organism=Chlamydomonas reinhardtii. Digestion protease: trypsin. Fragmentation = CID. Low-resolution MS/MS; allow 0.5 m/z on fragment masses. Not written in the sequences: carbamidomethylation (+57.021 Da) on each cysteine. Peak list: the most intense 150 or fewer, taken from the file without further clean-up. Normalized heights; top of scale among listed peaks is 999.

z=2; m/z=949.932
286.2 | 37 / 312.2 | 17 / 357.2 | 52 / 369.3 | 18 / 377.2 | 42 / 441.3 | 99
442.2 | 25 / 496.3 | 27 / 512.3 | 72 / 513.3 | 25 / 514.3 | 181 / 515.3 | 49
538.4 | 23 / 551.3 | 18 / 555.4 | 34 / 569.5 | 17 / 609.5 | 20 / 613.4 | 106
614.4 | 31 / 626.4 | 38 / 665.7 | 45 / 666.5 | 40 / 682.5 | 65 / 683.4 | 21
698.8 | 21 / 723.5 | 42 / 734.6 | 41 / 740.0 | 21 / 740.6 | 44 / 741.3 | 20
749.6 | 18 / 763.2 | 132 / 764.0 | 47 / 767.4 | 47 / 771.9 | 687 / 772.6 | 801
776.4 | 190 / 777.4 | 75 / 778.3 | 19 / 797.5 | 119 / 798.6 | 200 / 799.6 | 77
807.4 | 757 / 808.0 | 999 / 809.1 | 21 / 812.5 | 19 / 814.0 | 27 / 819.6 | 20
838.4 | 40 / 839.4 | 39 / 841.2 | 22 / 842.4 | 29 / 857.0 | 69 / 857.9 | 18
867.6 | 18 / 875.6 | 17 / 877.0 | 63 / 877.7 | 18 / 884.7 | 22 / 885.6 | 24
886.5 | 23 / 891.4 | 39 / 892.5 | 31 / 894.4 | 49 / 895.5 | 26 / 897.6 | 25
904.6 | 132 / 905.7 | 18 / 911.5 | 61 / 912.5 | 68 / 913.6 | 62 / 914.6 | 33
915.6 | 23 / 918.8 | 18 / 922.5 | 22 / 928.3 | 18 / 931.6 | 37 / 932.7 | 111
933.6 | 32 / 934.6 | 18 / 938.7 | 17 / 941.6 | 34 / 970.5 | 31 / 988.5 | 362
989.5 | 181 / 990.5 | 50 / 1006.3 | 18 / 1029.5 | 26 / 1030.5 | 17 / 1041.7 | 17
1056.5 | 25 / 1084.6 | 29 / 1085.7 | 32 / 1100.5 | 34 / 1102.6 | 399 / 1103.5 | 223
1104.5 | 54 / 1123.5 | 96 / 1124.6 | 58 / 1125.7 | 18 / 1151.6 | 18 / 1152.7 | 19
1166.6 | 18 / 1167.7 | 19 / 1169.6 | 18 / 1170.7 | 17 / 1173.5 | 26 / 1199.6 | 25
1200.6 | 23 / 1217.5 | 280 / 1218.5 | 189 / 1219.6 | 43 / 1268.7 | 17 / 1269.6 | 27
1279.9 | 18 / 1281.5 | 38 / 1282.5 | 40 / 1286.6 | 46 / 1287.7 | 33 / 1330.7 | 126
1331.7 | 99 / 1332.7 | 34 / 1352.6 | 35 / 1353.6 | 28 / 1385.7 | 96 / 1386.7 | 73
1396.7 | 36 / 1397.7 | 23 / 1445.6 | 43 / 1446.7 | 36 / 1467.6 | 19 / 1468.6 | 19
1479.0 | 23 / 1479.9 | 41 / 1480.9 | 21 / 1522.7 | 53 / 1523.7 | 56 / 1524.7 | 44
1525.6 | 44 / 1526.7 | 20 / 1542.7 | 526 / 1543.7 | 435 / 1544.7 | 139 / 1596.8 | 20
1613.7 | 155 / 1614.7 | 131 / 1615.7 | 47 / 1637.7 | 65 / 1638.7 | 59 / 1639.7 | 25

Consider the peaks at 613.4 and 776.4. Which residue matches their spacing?
Gap 163.0: tyrosine (Y), residue mass 163.1.

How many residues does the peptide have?
The peptide is 16 residues long.

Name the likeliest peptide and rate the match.
1. WVAPDIDNPDYVHDDK | 99%

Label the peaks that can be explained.
286.2 [b2]; 357.2 [b3]; 377.2 [y3]; 496.3 [y4-H2O]; 514.3 [y4]; 515.3 [y4 M+1]; 613.4 [y5]; 614.4 [y5 M+1]; 682.5 [b6]; 683.4 [b6 M+1]; 763.2 [y13-H2O++]; 771.9 [y13++]; 776.4 [y6]; 777.4 [y6 M+1]; 797.5 [b7]; 798.6 [y14-H2O++]; 807.4 [y14++]; 891.4 [y7]; 894.4 [b8-NH3]; 895.5 [b8-NH3 M+1]; 911.5 [b8]; 970.5 [y8-H2O]; 988.5 [y8]; 989.5 [y8 M+1]; 1084.6 [y9-H2O]; 1102.6 [y9]; 1103.5 [y9 M+1]; 1123.5 [b10]; 1124.6 [b10 M+1]; 1199.6 [y10-H2O]; 1217.5 [y10]; 1218.5 [y10 M+1]; 1269.6 [b11-NH3]; 1286.6 [b11]; 1287.7 [b11 M+1]; 1330.7 [y11]; 1331.7 [y11 M+1]; 1385.7 [b12]; 1386.7 [b12 M+1]; 1445.6 [y12]; 1446.7 [y12 M+1]; 1522.7 [b13]; 1523.7 [b13 M+1]; 1542.7 [y13]; 1543.7 [y13 M+1]; 1613.7 [y14]; 1614.7 [y14 M+1]; 1637.7 [b14]; 1638.7 [b14 M+1]

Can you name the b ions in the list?
b2, b3, b6, b7, b8, b10, b11, b12, b13 and b14.

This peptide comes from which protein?
Calreticulin (Q9STD3), residues 293 to 308.